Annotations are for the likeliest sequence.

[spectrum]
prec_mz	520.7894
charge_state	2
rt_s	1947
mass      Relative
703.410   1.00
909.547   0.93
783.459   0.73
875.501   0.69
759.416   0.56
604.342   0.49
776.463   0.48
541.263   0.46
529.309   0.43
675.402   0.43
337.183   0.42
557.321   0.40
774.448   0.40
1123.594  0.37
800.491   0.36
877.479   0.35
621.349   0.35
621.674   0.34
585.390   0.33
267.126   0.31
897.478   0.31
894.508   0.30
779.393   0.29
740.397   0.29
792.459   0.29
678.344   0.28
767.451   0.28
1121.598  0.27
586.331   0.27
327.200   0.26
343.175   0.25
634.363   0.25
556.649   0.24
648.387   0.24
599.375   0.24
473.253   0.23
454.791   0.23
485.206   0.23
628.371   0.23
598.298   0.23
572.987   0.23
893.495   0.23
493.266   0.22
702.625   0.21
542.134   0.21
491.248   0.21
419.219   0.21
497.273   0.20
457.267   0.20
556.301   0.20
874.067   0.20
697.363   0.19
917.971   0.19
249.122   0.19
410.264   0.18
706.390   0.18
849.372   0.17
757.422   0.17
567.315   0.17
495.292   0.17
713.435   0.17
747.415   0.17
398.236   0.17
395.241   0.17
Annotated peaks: 792.459 is y(7), 893.495 is y(8) +T, 249.122 is b(2) +FT, 604.342 is b(5) +KNL, 703.410 is b(6) +V, 774.448 is b(7) +A, 875.501 is b(8) +T, 419.219 is y(4)-H2O, 473.253 is b(4)-H2O, 586.331 is b(5)-H2O, 757.422 is b(7)-NH3, 327.200 is int NLV, 398.236 is int NLVA, 457.267 is int TKNL
Top candidate: FTKNLVATF [99%]
Modifications: none
Formula: C50H77N11O13
Theoretical neutral mass: 1039.5702 Da
Intensity explained: 24%
Backbone bonds with an ion: 6 of 8
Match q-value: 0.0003
Taxon: Homo sapiens
Precursor neutral mass: 1039.564 Da
Residues the ladder does not order: K3-L5

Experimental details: Sample origin: Homo sapiens. Sample details: material: pleural effusion cells; clinical group: epithelioid malignant pleural mesothelioma; extract: HLA class I peptides (W6/32 immunoprecipitation). The samples were not digested with a protease. Data acquired on Bruker Daltonics timsTOF series.